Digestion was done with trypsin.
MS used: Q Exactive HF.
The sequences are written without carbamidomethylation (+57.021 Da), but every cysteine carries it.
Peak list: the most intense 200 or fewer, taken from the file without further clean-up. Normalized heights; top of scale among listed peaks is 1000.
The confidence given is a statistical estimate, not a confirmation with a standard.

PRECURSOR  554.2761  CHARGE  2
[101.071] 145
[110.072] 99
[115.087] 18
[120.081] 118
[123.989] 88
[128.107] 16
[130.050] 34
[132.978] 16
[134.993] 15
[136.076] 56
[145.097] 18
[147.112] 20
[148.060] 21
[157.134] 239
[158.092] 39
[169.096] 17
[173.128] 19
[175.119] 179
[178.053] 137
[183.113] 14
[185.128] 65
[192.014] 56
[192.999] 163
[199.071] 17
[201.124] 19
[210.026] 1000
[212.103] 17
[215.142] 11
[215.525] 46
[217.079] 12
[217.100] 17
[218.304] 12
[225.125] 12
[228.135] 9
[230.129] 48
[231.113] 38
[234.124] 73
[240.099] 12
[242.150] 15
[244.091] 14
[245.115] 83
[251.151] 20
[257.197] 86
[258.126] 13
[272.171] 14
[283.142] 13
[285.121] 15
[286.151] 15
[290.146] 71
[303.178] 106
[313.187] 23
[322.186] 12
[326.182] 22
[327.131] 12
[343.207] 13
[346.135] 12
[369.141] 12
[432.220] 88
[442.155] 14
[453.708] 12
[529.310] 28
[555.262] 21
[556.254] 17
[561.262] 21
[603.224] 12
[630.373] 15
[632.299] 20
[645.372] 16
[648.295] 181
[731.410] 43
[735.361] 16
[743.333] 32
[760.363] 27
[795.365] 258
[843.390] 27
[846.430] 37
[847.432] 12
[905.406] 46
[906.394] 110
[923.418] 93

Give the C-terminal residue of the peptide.
Arginine, symbol R.

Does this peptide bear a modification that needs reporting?
No modifications to list.

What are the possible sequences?
  AIQFSEEQR | 99%

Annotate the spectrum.
101.07: imm Q | 120.08: imm F | 157.13: a2 | 158.09: y1-NH3 | 175.12: y1 | 185.13: b2 | 286.15: y2-NH3 | 303.18: y2 | 313.19: b3 | 432.22: y3 | 561.26: y4 | 648.30: y5 | 795.37: y6 | 905.41: y7-H2O | 906.39: y7-NH3 | 923.42: y7

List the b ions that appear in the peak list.
b2 and b3.